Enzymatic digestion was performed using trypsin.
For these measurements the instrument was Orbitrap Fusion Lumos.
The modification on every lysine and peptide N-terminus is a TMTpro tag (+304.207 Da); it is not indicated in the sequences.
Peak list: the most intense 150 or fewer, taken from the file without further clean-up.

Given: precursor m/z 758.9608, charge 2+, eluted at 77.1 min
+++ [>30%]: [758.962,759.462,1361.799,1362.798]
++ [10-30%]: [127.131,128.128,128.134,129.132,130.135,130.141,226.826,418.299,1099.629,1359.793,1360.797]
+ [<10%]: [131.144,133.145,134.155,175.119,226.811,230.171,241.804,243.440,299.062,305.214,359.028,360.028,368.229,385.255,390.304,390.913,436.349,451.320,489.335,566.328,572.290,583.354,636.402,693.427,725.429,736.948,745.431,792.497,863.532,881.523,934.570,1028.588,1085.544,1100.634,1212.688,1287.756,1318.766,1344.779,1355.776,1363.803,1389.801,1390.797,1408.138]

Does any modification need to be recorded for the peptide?
No reportable modification.

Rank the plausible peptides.
LAFGVAAPTPIR (prob. 99%)

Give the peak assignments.
127.131 tag reporter, 128.128 tag reporter, 128.134 tag reporter, 129.132 tag reporter, 130.135 tag reporter, 130.141 tag reporter, 131.144 tag reporter, 133.145 tag reporter, 134.155 tag reporter, 175.119 y1, 305.214 whole tag, 368.229 y3-NH3, 385.255 y3, 390.304 a1, 418.299 b1, 489.335 b2, 566.328 y5-NH3, 583.354 y5, 636.402 b3, 693.427 b4, 725.429 y7, 758.962 precursor++, 759.462 precursor++ M+1, 792.497 b5, 863.532 b6, 881.523 y9, 934.570 b7, 1028.588 y10, 1099.629 y11, 1100.634 y11 M+1

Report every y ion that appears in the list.
y1, y3, y5, y7, y9, y10 and y11.

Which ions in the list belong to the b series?
b1, b2, b3, b4, b5, b6 and b7.

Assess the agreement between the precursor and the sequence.
Referenced to the computed m/z of 758.9622, the error is -1.8 ppm.